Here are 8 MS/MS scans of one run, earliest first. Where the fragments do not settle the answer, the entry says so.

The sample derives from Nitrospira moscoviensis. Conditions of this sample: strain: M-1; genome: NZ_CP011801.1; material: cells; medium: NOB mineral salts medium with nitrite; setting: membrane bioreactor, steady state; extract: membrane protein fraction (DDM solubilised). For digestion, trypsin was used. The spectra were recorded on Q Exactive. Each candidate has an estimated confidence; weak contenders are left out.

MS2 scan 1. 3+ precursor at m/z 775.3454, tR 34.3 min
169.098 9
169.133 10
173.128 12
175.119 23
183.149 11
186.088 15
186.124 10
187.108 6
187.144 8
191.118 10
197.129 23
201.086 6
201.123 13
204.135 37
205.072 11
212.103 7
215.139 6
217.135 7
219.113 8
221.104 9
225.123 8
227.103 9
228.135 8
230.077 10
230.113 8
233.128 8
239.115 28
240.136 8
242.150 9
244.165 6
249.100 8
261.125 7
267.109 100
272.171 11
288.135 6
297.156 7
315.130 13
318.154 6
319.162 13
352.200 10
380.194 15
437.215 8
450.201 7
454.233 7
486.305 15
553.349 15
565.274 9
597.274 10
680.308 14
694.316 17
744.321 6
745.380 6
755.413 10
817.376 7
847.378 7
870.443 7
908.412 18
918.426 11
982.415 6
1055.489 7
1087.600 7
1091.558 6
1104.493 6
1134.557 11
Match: (+27.99)-THIGQEVDFTWTHM(+15.99)FMDGK
Estimated probability: 85%
Protein: Alginate export domain-containing protein (NITMOv2_4425, A0A0K2GIM6); Order not fixed by the main ion series: T1-H2, V7-D8, T10-W11, T12-M14, G18-K19
Assignments:
169.098 9 ?
169.133 10 ?
173.128 12 ?
175.119 23 ?
183.149 11 ?
186.088 15 internal-GQ
186.124 10 y2-H2O
187.108 6 y2-NH3
187.144 8 ?
191.118 10 ?
197.129 23 ?
201.086 6 ?
201.123 13 ?
204.135 37 y2
205.072 11 ?
212.103 7 ?
215.139 6 ?
217.135 7 ?
219.113 8 b4++
221.104 9 ?
225.123 8 ?
227.103 9 ?
228.135 8 ?
230.077 10 ?
230.113 8 ?
233.128 8 ?
239.115 28 a2
240.136 8 ?
242.150 9 ?
244.165 6 ?
249.100 8 b2-H2O
261.125 7 ?
267.109 100 b2
272.171 11 ?
288.135 6 internal-TW
297.156 7 ?
315.130 13 internal-GQE
318.154 6 ?
319.162 13 y3
352.200 10 a3
380.194 15 b3
437.215 8 b4
450.201 7 y4
454.233 7 ?
486.305 15 ?
553.349 15 ?
565.274 9 b5
597.274 10 y5
680.308 14 y6-CH4SO
694.316 17 b6
744.321 6 ?
745.380 6 ?
755.413 10 ?
817.376 7 ?
847.378 7 ?
870.443 7 ?
908.412 18 b8
918.426 11 ?
982.415 6 y8
1055.489 7 b9
1087.600 7 ?
1091.558 6 ?
1104.493 6 y9-CH4SO
1134.557 11 ?

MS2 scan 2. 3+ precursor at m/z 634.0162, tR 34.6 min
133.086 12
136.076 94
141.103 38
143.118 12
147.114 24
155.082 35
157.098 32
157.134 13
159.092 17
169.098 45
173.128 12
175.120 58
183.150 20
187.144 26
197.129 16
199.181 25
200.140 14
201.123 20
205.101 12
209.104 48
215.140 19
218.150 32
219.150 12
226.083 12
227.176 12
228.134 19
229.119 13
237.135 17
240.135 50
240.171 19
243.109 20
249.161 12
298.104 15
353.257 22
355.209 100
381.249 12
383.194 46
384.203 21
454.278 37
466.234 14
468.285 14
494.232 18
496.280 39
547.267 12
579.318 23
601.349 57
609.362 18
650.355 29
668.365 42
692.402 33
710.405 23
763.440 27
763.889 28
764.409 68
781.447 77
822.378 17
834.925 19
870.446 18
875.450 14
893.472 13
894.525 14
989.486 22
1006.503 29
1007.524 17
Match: ILTAD(-18.01)LTAINQYFVHAK
Estimated probability: 75%
Alternative assignments: ILT(-18.01)ADLTAINQYFVHAK 15%
The peaks do not settle the modification site.
Protein: Bacterioferritin (bfrB, A0A0K2G8K8)
Assignments for the first candidate:
133.086 12 ?
136.076 94 imm. Y
141.103 38 ?
143.118 12 ?
147.114 24 y1
155.082 35 ?
157.098 32 ?
157.134 13 ?
159.092 17 ?
169.098 45 ?
173.128 12 ?
175.120 58 ?
183.150 20 ?
187.144 26 internal-LT-CO
197.129 16 internal-LT-H2O
199.181 25 a2
200.140 14 y2-H2O
201.123 20 y2-NH3
205.101 12 ?
209.104 48 internal-HA
215.140 19 internal-LT
218.150 32 y2
219.150 12 ?
226.083 12 ?
227.176 12 b2
228.134 19 internal-IN
229.119 13 ?
237.135 17 internal-VH
240.135 50 ?
240.171 19 ?
243.109 20 internal-NQ
249.161 12 ?
298.104 15 ?
353.257 22 ?
355.209 100 y3
381.249 12 b4-H2O
383.194 46 internal-LTAD(-18.01)
384.203 21 internal-FVH
454.278 37 y4
466.234 14 ?
468.285 14 a5
494.232 18 ?
496.280 39 b5
547.267 12 internal-YFVH
579.318 23 ?
601.349 57 y5
609.362 18 b6
650.355 29 ?
668.365 42 ?
692.402 33 b7-H2O
710.405 23 b7
763.440 27 b8-H2O
763.889 28 ?
764.409 68 y6
781.447 77 b8
822.378 17 ?
834.925 19 ?
870.446 18 ?
875.450 14 y7-NH3
893.472 13 ?
894.525 14 b9
989.486 22 y8-NH3
1006.503 29 y8
1007.524 17 ?

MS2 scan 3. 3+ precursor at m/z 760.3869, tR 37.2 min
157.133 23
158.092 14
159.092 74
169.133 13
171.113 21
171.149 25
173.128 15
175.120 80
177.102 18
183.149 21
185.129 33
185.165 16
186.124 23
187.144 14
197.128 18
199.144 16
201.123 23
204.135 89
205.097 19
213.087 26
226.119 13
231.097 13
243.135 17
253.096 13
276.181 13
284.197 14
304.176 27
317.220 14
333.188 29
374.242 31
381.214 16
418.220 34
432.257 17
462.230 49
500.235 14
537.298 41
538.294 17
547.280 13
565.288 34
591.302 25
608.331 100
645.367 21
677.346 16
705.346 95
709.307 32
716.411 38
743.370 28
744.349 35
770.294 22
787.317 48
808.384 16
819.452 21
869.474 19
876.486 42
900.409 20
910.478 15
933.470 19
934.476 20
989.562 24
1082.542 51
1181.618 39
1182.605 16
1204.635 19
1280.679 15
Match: RFNFC(+47.98)ALVVVGDGHGWVGIGK
Estimated probability: 90%
Protein: Small ribosomal subunit protein uS5 (rpsE, A0A0K2G9K2); Order not fixed by the main ion series: R1-F2, C5-A6, G11-D12, G13-H14, G15-V17, G20-K21
Assignments:
157.133 23 ?
158.092 14 ?
159.092 74 imm. W
169.133 13 ?
171.113 21 ?
171.149 25 ?
173.128 15 ?
175.120 80 ?
177.102 18 ?
183.149 21 ?
185.129 33 ?
185.165 16 ?
186.124 23 y2-H2O
187.144 14 ?
197.128 18 ?
199.144 16 ?
201.123 23 ?
204.135 89 y2
205.097 19 ?
213.087 26 ?
226.119 13 ?
231.097 13 ?
243.135 17 ?
253.096 13 ?
276.181 13 a2
284.197 14 internal-ALV
304.176 27 b2
317.220 14 y3
333.188 29 ?
374.242 31 y4
381.214 16 ?
418.220 34 b3
432.257 17 ?
462.230 49 ?
500.235 14 b8++
537.298 41 a4
538.294 17 ?
547.280 13 b4-H2O
565.288 34 b4
591.302 25 y12++
608.331 100 ?
645.367 21 ?
677.346 16 ?
705.346 95 ?
709.307 32 ?
716.411 38 y7
743.370 28 ?
744.349 35 ?
770.294 22 b6-NH3
787.317 48 b6
808.384 16 ?
819.452 21 ?
869.474 19 ?
876.486 42 ?
900.409 20 b7
910.478 15 y9
933.470 19 ?
934.476 20 ?
989.562 24 ?
1082.542 51 y11
1181.618 39 y12
1182.605 16 ?
1204.635 19 ?
1280.679 15 y13

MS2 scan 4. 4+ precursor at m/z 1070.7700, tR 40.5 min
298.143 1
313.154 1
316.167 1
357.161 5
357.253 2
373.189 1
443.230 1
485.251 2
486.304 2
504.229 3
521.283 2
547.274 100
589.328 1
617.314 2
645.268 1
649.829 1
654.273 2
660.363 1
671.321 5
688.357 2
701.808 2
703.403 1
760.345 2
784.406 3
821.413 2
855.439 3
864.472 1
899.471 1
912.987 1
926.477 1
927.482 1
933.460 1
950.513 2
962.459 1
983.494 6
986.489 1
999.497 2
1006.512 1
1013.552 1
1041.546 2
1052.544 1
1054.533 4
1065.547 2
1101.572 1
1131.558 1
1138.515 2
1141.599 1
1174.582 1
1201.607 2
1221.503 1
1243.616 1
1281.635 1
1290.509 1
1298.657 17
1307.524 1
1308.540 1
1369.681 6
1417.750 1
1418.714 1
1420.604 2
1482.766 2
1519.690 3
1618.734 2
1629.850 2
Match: TLEENHAM(+15.99)DYSIVVSATASDAAPMQFLAPFAGAAIGEYFR as its M+2 isotope
Estimated probability: 90%
Protein: ATP synthase subunit alpha (atpA, A0A0K2G725); Order not fixed by the main ion series: T1-S11, S15-Q25, G36-E37, Y38-R40
Assignments:
298.143 1 ?
313.154 1 ?
316.167 1 internal-APF
357.161 5 internal-PMQ
357.253 2 ?
373.189 1 internal-PFAG
443.230 1 ?
485.251 2 y3
486.304 2 ?
504.229 3 internal-PMQF
521.283 2 ?
547.274 100 ?
589.328 1 ?
617.314 2 internal-PMQFL
645.268 1 b11-H2O++
649.829 1 y12++
654.273 2 b11++
660.363 1 ?
671.321 5 y5
688.357 2 ?
701.808 2 b12-H2O++
703.403 1 ?
760.345 2 b13++
784.406 3 y6
821.413 2 ?
855.439 3 y7
864.472 1 ?
899.471 1 ?
912.987 1 ?
926.477 1 y8
927.482 1 y8 iso1
933.460 1 ?
950.513 2 ?
962.459 1 ?
983.494 6 y9
986.489 1 ?
999.497 2 ?
1006.512 1 ?
1013.552 1 ?
1041.546 2 ?
1052.544 1 ?
1054.533 4 y10
1065.547 2 ?
1101.572 1 ?
1131.558 1 ?
1138.515 2 b22-NH3++
1141.599 1 ?
1174.582 1 ?
1201.607 2 y11
1221.503 1 ?
1243.616 1 ?
1281.635 1 y12-NH3
1290.509 1 b11-NH3
1298.657 17 y12
1307.524 1 b11
1308.540 1 ?
1369.681 6 y13
1417.750 1 ?
1418.714 1 ?
1420.604 2 b12
1482.766 2 y14
1519.690 3 b13
1618.734 2 b14
1629.850 2 y15

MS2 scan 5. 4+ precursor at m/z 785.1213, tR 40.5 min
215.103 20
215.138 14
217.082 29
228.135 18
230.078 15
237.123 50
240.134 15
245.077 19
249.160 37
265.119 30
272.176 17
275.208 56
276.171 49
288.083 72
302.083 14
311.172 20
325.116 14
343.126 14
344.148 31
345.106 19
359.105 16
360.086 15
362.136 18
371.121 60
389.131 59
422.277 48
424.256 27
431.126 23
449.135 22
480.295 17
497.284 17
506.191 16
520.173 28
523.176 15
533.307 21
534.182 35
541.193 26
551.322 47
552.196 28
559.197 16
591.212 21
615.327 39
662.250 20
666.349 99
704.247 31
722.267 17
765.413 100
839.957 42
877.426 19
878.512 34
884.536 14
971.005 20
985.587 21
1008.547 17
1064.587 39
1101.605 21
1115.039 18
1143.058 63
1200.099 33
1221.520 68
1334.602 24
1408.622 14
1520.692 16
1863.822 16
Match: STN(+0.98)GDTYLGGDDFDLRVMDWLVDEFKK
Estimated probability: 75%
Alternative assignments: STNGDTYLGGDDFDLRVMDWLVDEFKK as its M+1 isotope 15%
Either deamidation, or the instrument picked a heavier isotope.
Protein: Chaperone protein DnaK (dnaK, A0A0K2GDF1)
Assignments for the first candidate:
215.103 20 ?
215.138 14 ?
217.082 29 ?
228.135 18 internal-LGG
230.078 15 internal-GGD
237.123 50 ?
240.134 15 ?
245.077 19 ?
249.160 37 ?
265.119 30 ?
272.176 17 ?
275.208 56 y2
276.171 49 ?
288.083 72 internal-N(+0.98)GD
302.083 14 ?
311.172 20 ?
325.116 14 ?
343.126 14 b4-H2O
344.148 31 internal-VDE
345.106 19 internal-GGDD
359.105 16 ?
360.086 15 ?
362.136 18 ?
371.121 60 ?
389.131 59 internal-TN(+0.98)GD
422.277 48 y3
424.256 27 ?
431.126 23 ?
449.135 22 ?
480.295 17 ?
497.284 17 ?
506.191 16 ?
520.173 28 ?
523.176 15 ?
533.307 21 y4-H2O
534.182 35 ?
541.193 26 ?
551.322 47 y4
552.196 28 ?
559.197 16 b6-H2O
591.212 21 ?
615.327 39 ?
662.250 20 ?
666.349 99 y5
704.247 31 ?
722.267 17 b7-H2O
765.413 100 y6
839.957 42 y13++
877.426 19 ?
878.512 34 y7
884.536 14 ?
971.005 20 y15++
985.587 21 ?
1008.547 17 ?
1064.587 39 y8
1101.605 21 ?
1115.039 18 ?
1143.058 63 y19++
1200.099 33 ?
1221.520 68 ?
1334.602 24 ?
1408.622 14 ?
1520.692 16 ?
1863.822 16 ?

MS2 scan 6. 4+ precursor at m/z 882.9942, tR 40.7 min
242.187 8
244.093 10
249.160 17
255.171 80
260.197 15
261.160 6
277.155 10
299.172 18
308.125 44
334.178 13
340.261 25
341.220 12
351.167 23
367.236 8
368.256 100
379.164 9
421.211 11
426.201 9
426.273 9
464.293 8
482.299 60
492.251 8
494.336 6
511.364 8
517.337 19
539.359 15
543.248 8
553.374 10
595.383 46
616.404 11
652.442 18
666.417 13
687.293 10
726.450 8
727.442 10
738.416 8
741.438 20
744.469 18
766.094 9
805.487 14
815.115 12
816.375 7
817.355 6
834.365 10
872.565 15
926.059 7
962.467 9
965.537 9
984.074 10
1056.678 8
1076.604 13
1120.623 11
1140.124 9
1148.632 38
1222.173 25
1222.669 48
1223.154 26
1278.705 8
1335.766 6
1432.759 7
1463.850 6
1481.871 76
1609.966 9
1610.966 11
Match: (+27.99)-LLINLASGYLFGSGEDQLKPAGAEALKQVGSILK
Estimated probability: 90%
Protein: Putative Outer membrane protein, OmpA/MotB family (NITMOv2_0198, A0A0K2G6R5); Order not fixed by the main ion series: L1-L2, S7-Y9, G12-S13, G14-D16, Q17-L18, P20-E24, A25-L26, G30-I32, L33-K34
Assignments:
242.187 8 y2-H2O
244.093 10 internal-DQ
249.160 17 internal-YL-CO
255.171 80 b2
260.197 15 y2
261.160 6 internal-LF
277.155 10 internal-YL
299.172 18 internal-NLA
308.125 44 internal-SGY
334.178 13 internal-GYL
340.261 25 a3
341.220 12 internal-LIN
351.167 23 ?
367.236 8 ?
368.256 100 b3
379.164 9 internal-ASGY
421.211 11 internal-SGYL
426.201 9 internal-PAGAE
426.273 9 ?
464.293 8 b4-H2O
482.299 60 b4
492.251 8 ?
494.336 6 ?
511.364 8 ?
517.337 19 y5
539.359 15 ?
543.248 8 ?
553.374 10 ?
595.383 46 b5
616.404 11 y6
652.442 18 ?
666.417 13 b6
687.293 10 ?
726.450 8 y7-H2O
727.442 10 y7-NH3
738.416 8 ?
741.438 20 y15++
744.469 18 y7
766.094 9 y23+++
805.487 14 y16++
815.115 12 y24+++
816.375 7 ?
817.355 6 ?
834.365 10 ?
872.565 15 y8
926.059 7 y18++
962.467 9 ?
965.537 9 ?
984.074 10 ?
1056.678 8 y10
1076.604 13 y21++
1120.623 11 ?
1140.124 9 y23-NH3++
1148.632 38 y23++
1222.173 25 y24++
1222.669 48 y24++ iso1
1223.154 26 ?
1278.705 8 y25++
1335.766 6 ?
1432.759 7 ?
1463.850 6 y15-H2O
1481.871 76 y15
1609.966 9 y16
1610.966 11 y16 iso1

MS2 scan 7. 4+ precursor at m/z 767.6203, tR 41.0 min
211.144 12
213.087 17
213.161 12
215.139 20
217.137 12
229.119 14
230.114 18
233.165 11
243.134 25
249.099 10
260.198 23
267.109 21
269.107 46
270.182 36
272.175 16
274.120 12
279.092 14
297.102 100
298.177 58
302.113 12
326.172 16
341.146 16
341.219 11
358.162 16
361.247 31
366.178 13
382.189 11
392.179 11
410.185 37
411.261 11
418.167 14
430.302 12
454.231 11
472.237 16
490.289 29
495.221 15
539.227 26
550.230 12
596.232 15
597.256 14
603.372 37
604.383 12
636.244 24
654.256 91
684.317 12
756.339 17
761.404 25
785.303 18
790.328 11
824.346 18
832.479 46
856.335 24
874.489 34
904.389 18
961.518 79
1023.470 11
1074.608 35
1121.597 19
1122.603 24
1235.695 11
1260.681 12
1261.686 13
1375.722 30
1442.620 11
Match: (+27.99)-HMLEDMAKDVDEHIDWIETQLETIK
Estimated probability: 85%
Protein: Bacterioferritin (bfrB, A0A0K2G8K8); Order not fixed by the main ion series: H1-M2, K8-D9, V10-E12, T19-Q20, I24-K25
Assignments:
211.144 12 ?
213.087 17 ?
213.161 12 ?
215.139 20 internal-TI
217.137 12 ?
229.119 14 internal-ID
230.114 18 internal-TQ
233.165 11 ?
243.134 25 internal-LE
249.099 10 internal-EH-H2O
260.198 23 y2
267.109 21 internal-EH
269.107 46 a2
270.182 36 ?
272.175 16 ?
274.120 12 internal-DW-CO
279.092 14 b2-H2O
297.102 100 b2
298.177 58 ?
302.113 12 internal-DW
326.172 16 ?
341.146 16 ?
341.219 11 ?
358.162 16 internal-LED
361.247 31 y3
366.178 13 internal-HID
382.189 11 a3
392.179 11 b3-H2O
410.185 37 b3
411.261 11 ?
418.167 14 ?
430.302 12 ?
454.231 11 ?
472.237 16 ?
490.289 29 y4
495.221 15 internal-DEHI
539.227 26 b4
550.230 12 b9++
596.232 15 ?
597.256 14 ?
603.372 37 y5
604.383 12 ?
636.244 24 b5-H2O
654.256 91 b5
684.317 12 ?
756.339 17 ?
761.404 25 ?
785.303 18 b6
790.328 11 b13++
824.346 18 ?
832.479 46 y7
856.335 24 b7
874.489 34 ?
904.389 18 b15++
961.518 79 y8
1023.470 11 ?
1074.608 35 y9
1121.597 19 ?
1122.603 24 ?
1235.695 11 ?
1260.681 12 y10
1261.686 13 y10 iso1
1375.722 30 y11
1442.620 11 b12

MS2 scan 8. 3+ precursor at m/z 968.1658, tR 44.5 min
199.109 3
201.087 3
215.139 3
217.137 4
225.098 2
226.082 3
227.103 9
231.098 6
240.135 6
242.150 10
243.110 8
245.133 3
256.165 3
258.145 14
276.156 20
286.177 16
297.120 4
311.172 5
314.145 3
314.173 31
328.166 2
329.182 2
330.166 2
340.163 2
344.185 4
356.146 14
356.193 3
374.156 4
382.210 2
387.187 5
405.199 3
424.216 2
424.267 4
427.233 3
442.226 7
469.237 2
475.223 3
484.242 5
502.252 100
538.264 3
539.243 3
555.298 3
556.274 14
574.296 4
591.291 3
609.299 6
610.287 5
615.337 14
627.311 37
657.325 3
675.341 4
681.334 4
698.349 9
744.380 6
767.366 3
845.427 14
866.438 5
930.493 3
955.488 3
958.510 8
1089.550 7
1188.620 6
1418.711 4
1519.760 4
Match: (+27.99)-TALQNAASVAALMLTTEVMITEIPEEK
Estimated probability: 90%
Protein: Chaperonin GroEL (groEL, A0A0K2G9S5); Order not fixed by the main ion series: T1-A2, S8-A10, A11-L14, T16-E17, E26-K27
Assignments:
199.109 3 internal-PE-CO
201.087 3 b2
215.139 3 internal-LT
217.137 4 internal-LM-CO
225.098 2 ?
226.082 3 ?
227.103 9 internal-PE
231.098 6 internal-TE
240.135 6 ?
242.150 10 internal-LQ
243.110 8 internal-QN
245.133 3 internal-LM
256.165 3 internal-AAL
258.145 14 y2-H2O
276.156 20 y2
286.177 16 a3
297.120 4 ?
311.172 5 ?
314.145 3 internal-QNA
314.173 31 b3
328.166 2 ?
329.182 2 internal-AASV
330.166 2 internal-TEV
340.163 2 ?
344.185 4 internal-ITE
356.146 14 internal-PEE
356.193 3 internal-LQN
374.156 4 ?
382.210 2 ?
387.187 5 y3-H2O
405.199 3 y3
424.216 2 b4-H2O
424.267 4 ?
427.233 3 internal-ALQN
442.226 7 b4
469.237 2 ?
475.223 3 internal-MITE
484.242 5 y4-H2O
502.252 100 y4
538.264 3 b5-H2O
539.243 3 b5-NH3
555.298 3 ?
556.274 14 b5
574.296 4 ?
591.291 3 ?
609.299 6 b6-H2O
610.287 5 b6-NH3
615.337 14 y5
627.311 37 b6
657.325 3 ?
675.341 4 ?
681.334 4 ?
698.349 9 b7
744.380 6 y6
767.366 3 b8-H2O
845.427 14 y7
866.438 5 b9-H2O
930.493 3 ?
955.488 3 b10
958.510 8 y8
1089.550 7 y9
1188.620 6 y10
1418.711 4 y12
1519.760 4 y13